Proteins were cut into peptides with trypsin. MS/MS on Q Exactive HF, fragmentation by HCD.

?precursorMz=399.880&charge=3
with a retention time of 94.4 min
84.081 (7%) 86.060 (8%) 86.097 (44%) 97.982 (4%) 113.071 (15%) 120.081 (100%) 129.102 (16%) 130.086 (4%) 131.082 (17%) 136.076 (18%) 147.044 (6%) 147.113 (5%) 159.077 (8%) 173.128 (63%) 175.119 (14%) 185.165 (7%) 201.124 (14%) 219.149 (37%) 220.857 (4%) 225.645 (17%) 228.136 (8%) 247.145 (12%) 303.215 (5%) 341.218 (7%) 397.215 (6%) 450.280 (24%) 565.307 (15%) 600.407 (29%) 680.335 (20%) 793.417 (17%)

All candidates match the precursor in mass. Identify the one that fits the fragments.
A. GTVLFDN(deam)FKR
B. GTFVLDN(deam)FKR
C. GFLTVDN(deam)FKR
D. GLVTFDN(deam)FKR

B

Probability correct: 99%
Identified fragments: 175.119 [y1], 303.215 [y2], 450.280 [y3], 225.645 [y3++], 565.307 [y4], 680.335 [y5], 793.417 [y6], 397.215 [y6++], 159.077 [b2], 131.082 [a2], 219.149 [internal FV-CO], 247.145 [internal FV], 84.081 [Imm-K-NH3], 86.097 [Imm-L/I], 120.081 [Imm-F]